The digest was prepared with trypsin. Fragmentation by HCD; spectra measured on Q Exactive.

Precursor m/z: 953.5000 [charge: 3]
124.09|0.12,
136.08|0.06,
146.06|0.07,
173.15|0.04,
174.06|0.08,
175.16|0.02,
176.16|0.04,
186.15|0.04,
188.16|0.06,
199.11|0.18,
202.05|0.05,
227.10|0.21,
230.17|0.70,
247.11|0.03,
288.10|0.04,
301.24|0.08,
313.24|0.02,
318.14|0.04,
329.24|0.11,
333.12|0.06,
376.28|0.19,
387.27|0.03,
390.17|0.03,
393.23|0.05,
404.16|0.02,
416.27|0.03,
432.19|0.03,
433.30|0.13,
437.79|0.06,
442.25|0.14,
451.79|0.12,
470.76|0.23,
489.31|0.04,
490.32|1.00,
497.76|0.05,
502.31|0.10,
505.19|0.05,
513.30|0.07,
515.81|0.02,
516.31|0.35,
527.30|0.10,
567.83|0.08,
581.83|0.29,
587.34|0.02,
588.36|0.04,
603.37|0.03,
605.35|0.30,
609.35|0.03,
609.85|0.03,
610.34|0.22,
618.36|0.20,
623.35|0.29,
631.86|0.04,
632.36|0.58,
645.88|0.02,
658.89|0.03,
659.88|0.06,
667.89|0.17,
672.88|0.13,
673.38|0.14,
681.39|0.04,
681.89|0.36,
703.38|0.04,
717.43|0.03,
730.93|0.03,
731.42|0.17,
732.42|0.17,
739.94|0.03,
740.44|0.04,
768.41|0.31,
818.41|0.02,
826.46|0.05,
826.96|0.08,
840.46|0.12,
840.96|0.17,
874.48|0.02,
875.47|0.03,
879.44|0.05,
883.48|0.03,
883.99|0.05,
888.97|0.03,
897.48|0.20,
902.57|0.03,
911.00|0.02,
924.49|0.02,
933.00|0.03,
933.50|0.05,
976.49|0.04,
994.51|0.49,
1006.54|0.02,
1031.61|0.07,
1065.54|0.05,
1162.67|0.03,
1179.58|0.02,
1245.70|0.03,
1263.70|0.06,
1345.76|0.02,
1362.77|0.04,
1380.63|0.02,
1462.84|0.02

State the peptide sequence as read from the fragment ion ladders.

For the precursor at m/z 953.5000 in charge state 3+, the neutral mass is 2857.478 Da.

y series from the C-terminal end, starting value H2O + H+ (19.018):
y1 376.28: +357.26 = K(+229.16)
y2 433.30: +57.02 = G
y3 490.32: +57.02 = G
y4 605.35: +115.03 = D
y5 768.41: +163.06 = Y
y7 994.51: +226.10 = perhaps E + P (order unknown)
y8 1065.54: +71.03 = A
y9 1179.58: +114.04 = N
Between the last y ion and the whole peptide (MH+): 1678.91 = a gap, left open

With a proton (1.007) as the starting point, the b ladder from the N-terminus reads:
b1 329.24: +328.23 = V with the terminal +229.16
b2 416.27: +87.03 = S
b4 902.57: +486.30 = perhaps E + K(+229.16) (order unknown)
b5 1031.61: +129.04 = E
b6 1162.67: +131.06 = M
b7 1263.70: +101.03 = T
b8 1362.77: +99.07 = V

From b 1362.77, y 1179.58 and the neutral mass: 317.14 = a gap, left open

Partial sequence: [TMT6plex]-VS[gap 486.30]EMTV[gap 317.14]NA[gap 226.10]YDGGK[TMT6plex].

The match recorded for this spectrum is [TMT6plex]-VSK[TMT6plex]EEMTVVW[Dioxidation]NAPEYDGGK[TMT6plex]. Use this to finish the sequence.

486.30 Da is K[TMT6plex]E, whose residues add up to 486.300.
317.14 Da is VW[Dioxidation], whose residues add up to 317.138.
226.10 Da is PE, whose residues add up to 226.095.
The peptide's calculated mass is 2857.478 Da.

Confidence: 90%
Explained peaks: 136.08 immonium Y | 199.11 internal PE-CO | 227.10 internal PE | 230.17 cleaved tag | 301.24 a1 | 318.14 internal VW[Dioxidation] | 329.24 b1 | 333.12 internal W[Dioxidation]N | 376.28 y1 | 387.27 b3++ | 390.17 internal PEY | 404.16 internal W[Dioxidation]NA | 416.27 b2 | 432.19 internal VW[Dioxidation]N | 433.30 y2 | 451.79 b4++ | 490.32 y3 | 497.76 y7++ | 505.19 internal PEYD | 516.31 b5++ | 581.83 b6++ | 587.34 y4-H2O | 605.35 y4 | 623.35 b7-H2O++ | 632.36 b7++ | 672.88 b8-H2O++ | 673.38 b8-H2O++ 13C | 681.89 b8++ | 703.38 internal SK[TMT6plex]EE | 731.42 b9++ | 768.41 y5 | 840.46 b10++ | 840.96 b10++ 13C | 879.44 y6-H2O | 888.97 b11-NH3++ | 897.48 b11++ | 902.57 b4 | 924.49 b12-NH3++ | 933.00 b12++ | 933.50 b12++ 13C | 976.49 y7-H2O | 994.51 y7 | 1031.61 b5 | 1065.54 y8 | 1162.67 b6 | 1179.58 y9 | 1245.70 b7-H2O | 1263.70 b7 | 1362.77 b8 | 1380.63 y10-NH3